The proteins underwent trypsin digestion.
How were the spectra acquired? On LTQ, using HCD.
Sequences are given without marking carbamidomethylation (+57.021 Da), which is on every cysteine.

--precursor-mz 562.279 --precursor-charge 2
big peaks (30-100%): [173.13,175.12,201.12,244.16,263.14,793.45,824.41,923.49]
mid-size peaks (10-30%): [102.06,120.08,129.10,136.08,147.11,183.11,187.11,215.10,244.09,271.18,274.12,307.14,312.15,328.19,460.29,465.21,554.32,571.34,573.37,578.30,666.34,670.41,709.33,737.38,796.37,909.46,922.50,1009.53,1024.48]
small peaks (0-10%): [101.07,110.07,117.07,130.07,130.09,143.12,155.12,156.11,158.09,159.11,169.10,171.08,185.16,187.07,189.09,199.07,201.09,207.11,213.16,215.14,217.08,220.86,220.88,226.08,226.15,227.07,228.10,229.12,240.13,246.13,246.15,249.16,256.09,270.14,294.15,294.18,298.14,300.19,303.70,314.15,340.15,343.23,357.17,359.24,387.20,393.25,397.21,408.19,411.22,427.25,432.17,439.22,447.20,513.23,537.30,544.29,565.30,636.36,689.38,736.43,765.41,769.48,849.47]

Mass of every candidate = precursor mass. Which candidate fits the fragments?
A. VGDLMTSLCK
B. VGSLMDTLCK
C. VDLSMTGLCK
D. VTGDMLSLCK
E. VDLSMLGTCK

Final answer: E, VDLSMLGTCK. Matched b and y ions per candidate: 3 for A, 3 for B, 9 for C, 4 for D and 11 for E.

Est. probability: 0.99
Explained peaks:
y7 796.37
b2 215.10
y4 465.21
a2 187.11
y5 578.30
y1-18 129.10
y1 147.11
b3 328.19
y2 307.14
y8 909.46
y6 709.33
y9 1024.48
a3 300.19
y4-18 447.20
y1-17 130.09
y3 408.19
b4-18 397.21
Further peaks fit a co-eluting peptide: LSEGYLTLAR, 2+, precursor 561.81. Ions: y1 175.12, b2 201.12, y2 246.15, y3 359.24, y4 460.29, y5 573.37, y7 793.45, y8 922.50, y9 1009.53